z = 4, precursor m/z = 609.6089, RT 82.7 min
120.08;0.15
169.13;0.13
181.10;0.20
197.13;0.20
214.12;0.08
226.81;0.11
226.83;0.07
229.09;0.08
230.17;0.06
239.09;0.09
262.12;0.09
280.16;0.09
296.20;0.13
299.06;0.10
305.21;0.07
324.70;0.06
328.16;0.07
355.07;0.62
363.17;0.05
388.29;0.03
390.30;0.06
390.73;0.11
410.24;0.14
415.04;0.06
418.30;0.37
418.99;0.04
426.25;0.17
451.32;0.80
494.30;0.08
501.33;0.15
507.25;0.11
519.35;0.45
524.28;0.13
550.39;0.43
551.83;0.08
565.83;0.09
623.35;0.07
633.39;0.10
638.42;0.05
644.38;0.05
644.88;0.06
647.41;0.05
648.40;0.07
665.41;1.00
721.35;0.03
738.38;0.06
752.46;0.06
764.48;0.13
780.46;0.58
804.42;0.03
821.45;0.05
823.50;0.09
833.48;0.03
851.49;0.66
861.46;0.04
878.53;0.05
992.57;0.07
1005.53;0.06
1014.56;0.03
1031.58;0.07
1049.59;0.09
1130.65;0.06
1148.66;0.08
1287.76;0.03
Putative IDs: {"[+304.2071]-ITFNAPTVPVVNNVDVK[+304.2071]": "99%"}
Mods: a TMTpro tag on the N-terminus and a TMTpro tag on K17
Precursor error: -0.7 ppm
Matched intensity: 74%
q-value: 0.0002
Order not shown by the fragments: F3-N4, P6-T7, P9-V11
What each peak is: 451.32 (y1), 550.39 (y2), 665.41 (y3), 764.48 (y4), 878.53 (y5), 992.57 (y6), 1287.76 (y9), 644.38 (y9²⁺), 418.30 (b1), 519.35 (b2), 780.46 (b4), 851.49 (b5), 1049.59 (b7), 1148.66 (b8), 647.41 (y3-H2O), 501.33 (b2-H2O), 648.40 (b3-H2O), 833.48 (b5-H2O), 1031.58 (b7-H2O), 1130.65 (b8-H2O), 390.30 (a1), 638.42 (a3), 752.46 (a4), 823.50 (a5), 169.13 (internal VP-CO), 197.13 (internal VP), 214.12 (internal VN), 229.09 (internal NN), 262.12 (internal FN), 296.20 (internal VPV), 328.16 (internal VNN), 363.17 (internal TFN), 410.24 (internal PVVN), 494.30 (internal PTVPV), 524.28 (internal PVVNN), 623.35 (internal PVVNNV), 120.08 (immonium F), 305.21 (cleaved tag), 644.88 (y9²⁺ M+1)

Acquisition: Proteolytic enzyme: trypsin. The peptides were measured on Orbitrap Fusion Lumos.